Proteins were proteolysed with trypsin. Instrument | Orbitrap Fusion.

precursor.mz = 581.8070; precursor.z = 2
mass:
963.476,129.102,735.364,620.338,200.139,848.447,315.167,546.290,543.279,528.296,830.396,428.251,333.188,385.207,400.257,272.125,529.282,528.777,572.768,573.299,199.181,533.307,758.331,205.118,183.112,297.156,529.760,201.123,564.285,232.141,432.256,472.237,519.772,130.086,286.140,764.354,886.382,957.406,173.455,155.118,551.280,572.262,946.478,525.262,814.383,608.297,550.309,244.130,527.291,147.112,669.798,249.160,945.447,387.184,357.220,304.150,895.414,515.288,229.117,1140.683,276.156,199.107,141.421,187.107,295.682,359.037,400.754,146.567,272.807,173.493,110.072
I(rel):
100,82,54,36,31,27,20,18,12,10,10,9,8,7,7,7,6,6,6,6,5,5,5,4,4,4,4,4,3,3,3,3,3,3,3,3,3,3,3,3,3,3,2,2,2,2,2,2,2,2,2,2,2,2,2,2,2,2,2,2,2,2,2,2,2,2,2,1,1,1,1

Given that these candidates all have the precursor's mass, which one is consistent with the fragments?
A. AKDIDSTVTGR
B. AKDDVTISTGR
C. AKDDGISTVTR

A
In terms of matched b and y ions, the counts are 13 for A, 8 for B and 5 for C.

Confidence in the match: confident
Annotation: 232.14: y2+; 333.19: y3+; 432.26: y4+; 533.31: y5+; 620.34: y6+; 735.36: y7+; 848.45: y8+; 963.48: y9+; 546.29: y10++; 200.14: b2+; 315.17: b3+; 428.25: b4+; 543.28: b5+; 515.29: y5-H2O+; 183.11: b2-NH3+; 297.16: b3-H2O+; 525.26: b5-H2O+; 400.26: a4+; 573.30: precursor-NH3++; 201.12: int TV; 229.12: int DI; 244.13: int KD; 472.24: int KDID